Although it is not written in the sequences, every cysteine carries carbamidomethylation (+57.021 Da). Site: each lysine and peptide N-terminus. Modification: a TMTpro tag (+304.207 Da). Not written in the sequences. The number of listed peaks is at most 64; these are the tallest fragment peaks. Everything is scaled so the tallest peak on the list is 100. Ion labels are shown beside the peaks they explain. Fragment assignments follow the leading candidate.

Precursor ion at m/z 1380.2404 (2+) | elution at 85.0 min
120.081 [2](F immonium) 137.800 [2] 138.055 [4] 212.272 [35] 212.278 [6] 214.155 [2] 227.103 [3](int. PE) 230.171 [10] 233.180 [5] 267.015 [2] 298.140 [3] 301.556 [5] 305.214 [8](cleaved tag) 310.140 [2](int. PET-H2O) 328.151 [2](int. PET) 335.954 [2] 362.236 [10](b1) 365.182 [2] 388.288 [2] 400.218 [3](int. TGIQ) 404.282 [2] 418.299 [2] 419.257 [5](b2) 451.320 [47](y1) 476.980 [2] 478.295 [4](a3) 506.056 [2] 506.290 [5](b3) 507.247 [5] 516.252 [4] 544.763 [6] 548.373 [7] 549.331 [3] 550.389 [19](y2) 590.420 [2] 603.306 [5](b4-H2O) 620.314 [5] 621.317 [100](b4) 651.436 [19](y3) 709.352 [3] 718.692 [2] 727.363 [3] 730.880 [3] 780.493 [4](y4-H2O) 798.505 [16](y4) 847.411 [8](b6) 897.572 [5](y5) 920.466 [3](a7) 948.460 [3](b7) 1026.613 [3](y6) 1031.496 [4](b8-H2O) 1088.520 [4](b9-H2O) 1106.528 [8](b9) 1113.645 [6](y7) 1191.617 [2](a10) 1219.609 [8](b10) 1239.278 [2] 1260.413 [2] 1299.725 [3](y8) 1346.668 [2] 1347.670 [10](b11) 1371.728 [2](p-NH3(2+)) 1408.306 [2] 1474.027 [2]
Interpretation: GGSDPETTGIQIWSEVFTVK
Match confidence: 99%
Other possibilities: -
Precursor error: -0.4 ppm
Bond coverage: 17 of 19
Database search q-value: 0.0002
Observed mass: 2758.466 Da

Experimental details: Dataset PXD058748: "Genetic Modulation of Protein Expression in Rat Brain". Source species: Rattus norvegicus. Recorded for this sample: material: whole brain. Digest: trypsin. The fragmentation method was HCD, and the measurements were made on Orbitrap Fusion.